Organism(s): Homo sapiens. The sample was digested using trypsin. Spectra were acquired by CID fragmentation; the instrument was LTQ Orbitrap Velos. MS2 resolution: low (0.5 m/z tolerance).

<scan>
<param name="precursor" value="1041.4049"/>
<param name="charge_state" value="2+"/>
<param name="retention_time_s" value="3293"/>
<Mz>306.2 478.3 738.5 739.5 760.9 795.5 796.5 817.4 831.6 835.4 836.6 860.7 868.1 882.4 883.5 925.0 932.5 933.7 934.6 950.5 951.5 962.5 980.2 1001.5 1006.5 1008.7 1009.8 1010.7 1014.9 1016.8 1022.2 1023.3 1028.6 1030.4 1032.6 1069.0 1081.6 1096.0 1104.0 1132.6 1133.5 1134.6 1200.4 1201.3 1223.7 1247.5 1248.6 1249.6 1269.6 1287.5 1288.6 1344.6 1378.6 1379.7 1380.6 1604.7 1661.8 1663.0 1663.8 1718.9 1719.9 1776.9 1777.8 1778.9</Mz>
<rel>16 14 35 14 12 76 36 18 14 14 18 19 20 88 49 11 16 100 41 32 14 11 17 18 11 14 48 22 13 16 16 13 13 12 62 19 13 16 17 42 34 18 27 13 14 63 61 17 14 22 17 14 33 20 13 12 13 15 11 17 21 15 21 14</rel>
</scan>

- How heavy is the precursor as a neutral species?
  Applying (m/z − 1.00728) × 2 yields 2080.795 Da.

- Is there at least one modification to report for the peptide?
  Yes. On the peptide: oxidation on M3.

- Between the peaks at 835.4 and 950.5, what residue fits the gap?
  The step is 115.1; aspartate (D) has residue mass 115.0 and matches it.

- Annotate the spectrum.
  y2 (306.2); y4 (478.3); y6 (738.5); y7 (795.5); y8 (882.4); y10 (1132.6); y11 (1247.5); y12 (1378.6); y14++ (831.6); y15 (1718.9); y16++ (933.7); b7 (835.4); b8 (950.5); b10 (1200.4); b11 (1287.5); b12 (1344.6); b14 (1604.7); b7-H2O (817.4); b8-H2O (932.5); b11-H2O (1269.6); y14 or b15 (1661.8); prec-H2O++ (1032.6); y6 isotope (739.5); y7 isotope (796.5); y8 isotope (883.5); b8 isotope (951.5); y10 isotope (1133.5); b10 isotope (1201.3); y11 isotope (1248.6); b11 isotope (1288.6); y12 isotope (1379.7); y15 isotope (1719.9)

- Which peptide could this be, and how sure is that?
  SEM[Oxidation]GPWMDSYSGPYGDMR
Match probability: 0.95

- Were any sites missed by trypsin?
  No missed cleavages.

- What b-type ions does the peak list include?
  b7, b8, b10, b11, b12 and b14.